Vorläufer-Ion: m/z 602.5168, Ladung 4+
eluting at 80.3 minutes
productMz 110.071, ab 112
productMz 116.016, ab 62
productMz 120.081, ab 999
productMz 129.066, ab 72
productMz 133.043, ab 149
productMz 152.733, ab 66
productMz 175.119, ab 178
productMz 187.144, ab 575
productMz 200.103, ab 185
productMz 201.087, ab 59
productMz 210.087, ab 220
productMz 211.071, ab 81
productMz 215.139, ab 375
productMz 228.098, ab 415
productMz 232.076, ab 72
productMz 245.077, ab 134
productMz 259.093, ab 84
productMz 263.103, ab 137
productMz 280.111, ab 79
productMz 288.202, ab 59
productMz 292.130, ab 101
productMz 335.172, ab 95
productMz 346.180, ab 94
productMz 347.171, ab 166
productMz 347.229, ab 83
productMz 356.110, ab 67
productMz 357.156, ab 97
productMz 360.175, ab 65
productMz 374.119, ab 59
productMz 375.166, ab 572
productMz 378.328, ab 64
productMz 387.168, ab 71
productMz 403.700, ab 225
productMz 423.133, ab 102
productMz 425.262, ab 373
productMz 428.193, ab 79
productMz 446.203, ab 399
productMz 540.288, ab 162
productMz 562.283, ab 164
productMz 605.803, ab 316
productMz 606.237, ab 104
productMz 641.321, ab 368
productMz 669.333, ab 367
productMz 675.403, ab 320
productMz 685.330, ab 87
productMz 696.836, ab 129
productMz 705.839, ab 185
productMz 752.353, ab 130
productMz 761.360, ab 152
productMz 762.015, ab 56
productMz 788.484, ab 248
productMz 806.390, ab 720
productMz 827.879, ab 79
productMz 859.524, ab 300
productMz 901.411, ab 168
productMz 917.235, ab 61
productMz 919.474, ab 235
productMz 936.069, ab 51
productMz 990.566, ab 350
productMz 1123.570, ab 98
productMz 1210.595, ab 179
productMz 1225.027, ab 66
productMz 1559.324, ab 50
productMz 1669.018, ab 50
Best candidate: (ac)-NAFAC(cam)FDEEASGFIHEDHLR
Confidence in the match: 0.99
Elemental formula: C105H147N29O35S
Intensity explained: 73%
Protein: Myosin regulatory light polypeptide 9 (MYL9, P24844)
Protein positions: 105-124
Protein's organism: Homo sapiens
Fragment annotation: 110.071 imm H | 120.081 imm F | 129.066 a1 | 133.043 imm C(cam) | 175.119 y1 | 200.103 a2 | 201.087 internal EA | 210.087 b2-H2O | 211.071 b2-NH3 | 228.098 b2 | 232.076 internal AC(cam) | 245.077 internal DE | 259.093 internal EE | 263.103 internal FD | 288.202 y2 | 292.130 internal SGF | 335.172 y5(2+) | 347.171 a3 | 356.110 internal DEE-H2O | 357.156 b3-H2O | 374.119 internal DEE | 375.166 b3 | 403.700 y6(2+) | 423.133 internal C(cam)FD | 425.262 y3 | 428.193 b4-H2O | 446.203 b4 | 540.288 y4 | 562.283 y9(2+) | 605.803 y10(2+) | 606.237 b5 | 641.321 y11(2+) | 669.333 y5 | 696.836 y12-H2O(2+) | 705.839 y12(2+) | 761.360 y13-H2O(2+) | 806.390 y6 | 827.879 y14(2+) | 901.411 y15(2+) | 919.474 y7 | 1123.570 y9 | 1210.595 y10

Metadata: Organism of origin: Homo sapiens. Digestion protease: trypsin. Ions fragmented via HCD.